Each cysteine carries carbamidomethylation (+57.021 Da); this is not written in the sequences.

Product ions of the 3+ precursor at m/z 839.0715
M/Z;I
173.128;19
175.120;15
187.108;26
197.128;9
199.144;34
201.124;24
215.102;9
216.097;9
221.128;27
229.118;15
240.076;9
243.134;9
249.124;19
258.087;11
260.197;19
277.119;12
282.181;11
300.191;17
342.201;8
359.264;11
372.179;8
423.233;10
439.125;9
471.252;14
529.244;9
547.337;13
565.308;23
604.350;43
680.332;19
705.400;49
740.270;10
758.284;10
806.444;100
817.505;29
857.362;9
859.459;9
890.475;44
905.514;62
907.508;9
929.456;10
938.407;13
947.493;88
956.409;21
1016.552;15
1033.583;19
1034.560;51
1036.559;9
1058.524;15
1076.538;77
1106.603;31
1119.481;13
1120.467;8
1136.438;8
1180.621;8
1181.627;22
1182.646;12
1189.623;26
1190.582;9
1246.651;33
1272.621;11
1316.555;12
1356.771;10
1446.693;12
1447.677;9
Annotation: b2 199.144, internal TGG 216.097, y2 260.197, b3-H2O 282.181, b3 300.191, y3 359.264, internal CDY 439.125, y5 547.337, y6 604.350, y7 705.400, y8 806.444, y9 905.514, b8-H2O 938.407, b8 956.409, y10-H2O 1016.552, y10 1034.560, b9 1119.481, y11 1181.627, b11-H2O 1316.555
Assignment: VVTFCDYAYNTFQ[Deamidated]VTTGGMVLK
Confidence in the match: 50%
Other candidates: VVTFCDYAYNTFQVTTGGMVLK isolated at M+1 - 45%
Protein match: Complement C1q subcomponent subunit B (C1QB, P02746)
Protein positions: 194-215
Species: Homo sapiens
Precursor neutral mass: 2514.193 Da

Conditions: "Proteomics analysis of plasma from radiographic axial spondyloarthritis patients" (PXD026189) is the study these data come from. Sample from Homo sapiens. Experimental condition: material: depleted plasma; treatment: adalimumab; clinical group: axial spondyloarthritis, non-responder. Proteins were subjected to digestion with trypsin. Instrument for these spectra: Q Exactive HF.